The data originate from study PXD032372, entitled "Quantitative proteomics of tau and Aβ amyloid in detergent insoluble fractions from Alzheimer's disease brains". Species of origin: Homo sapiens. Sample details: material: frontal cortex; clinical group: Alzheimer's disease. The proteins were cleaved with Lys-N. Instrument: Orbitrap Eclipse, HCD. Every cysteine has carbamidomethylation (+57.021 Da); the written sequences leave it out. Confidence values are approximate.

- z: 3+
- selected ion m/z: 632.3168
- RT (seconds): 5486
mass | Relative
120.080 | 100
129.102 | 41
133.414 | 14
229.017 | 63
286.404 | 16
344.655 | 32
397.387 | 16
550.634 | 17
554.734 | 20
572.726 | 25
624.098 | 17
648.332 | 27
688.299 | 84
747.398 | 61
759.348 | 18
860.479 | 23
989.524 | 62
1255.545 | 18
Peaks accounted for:
y6: 688.299
y6++: 344.655
y7 +A: 759.348
b6: 648.332
b7 +V: 747.398
b8 +L: 860.479
b9 +E: 989.524
imm(F): 120.080
Putative peptide: KGEVFSVLEFAPSNHSF (prob. 90%)
Modified residues: none; Formula: C88H127N21O26; Share of listed intensity explained: 62%; Cleavages seen: 6 of 16; Protein: (E3-independent) E2 ubiquitin-conjugating enzyme (UBE2O, Q9C0C9); Residues: 925-941; Organism: Homo sapiens; Residues the ladder does not order: K1-S6, P12-F17